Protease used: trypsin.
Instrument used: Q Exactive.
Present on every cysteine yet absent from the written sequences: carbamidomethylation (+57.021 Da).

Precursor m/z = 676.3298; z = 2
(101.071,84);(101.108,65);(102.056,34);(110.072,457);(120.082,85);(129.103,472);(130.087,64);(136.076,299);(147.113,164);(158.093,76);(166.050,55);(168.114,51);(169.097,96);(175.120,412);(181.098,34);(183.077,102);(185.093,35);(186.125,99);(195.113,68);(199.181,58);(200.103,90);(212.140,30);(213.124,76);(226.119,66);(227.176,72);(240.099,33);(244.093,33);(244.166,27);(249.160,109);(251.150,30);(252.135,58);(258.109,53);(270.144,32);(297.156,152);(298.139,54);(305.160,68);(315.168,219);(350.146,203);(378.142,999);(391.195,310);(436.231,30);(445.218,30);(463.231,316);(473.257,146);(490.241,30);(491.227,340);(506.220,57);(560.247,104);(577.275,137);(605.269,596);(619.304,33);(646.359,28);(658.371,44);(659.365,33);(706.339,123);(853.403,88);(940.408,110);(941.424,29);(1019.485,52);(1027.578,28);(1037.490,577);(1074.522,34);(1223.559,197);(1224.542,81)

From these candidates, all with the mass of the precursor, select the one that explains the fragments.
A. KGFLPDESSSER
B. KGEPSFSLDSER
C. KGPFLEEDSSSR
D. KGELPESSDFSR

Choice B, KGEPSFSLDSER.

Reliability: high, 99%
Marked peaks: [(101.108, "a1"), (102.056, "imm(E)"), (120.082, "imm(F)"), (158.093, "y1-NH3"), (168.114, "b2-H2O"), (169.097, "b2-NH3"), (175.120, "y1"), (186.125, "b2"), (297.156, "b3-H2O"), (298.139, "b3-NH3"), (315.168, "b3"), (391.195, "y3"), (506.220, "y4"), (619.304, "y5"), (706.339, "y6"), (853.403, "y7"), (1019.485, "y9-H2O"), (1037.490, "y9"), (1223.559, "y11")]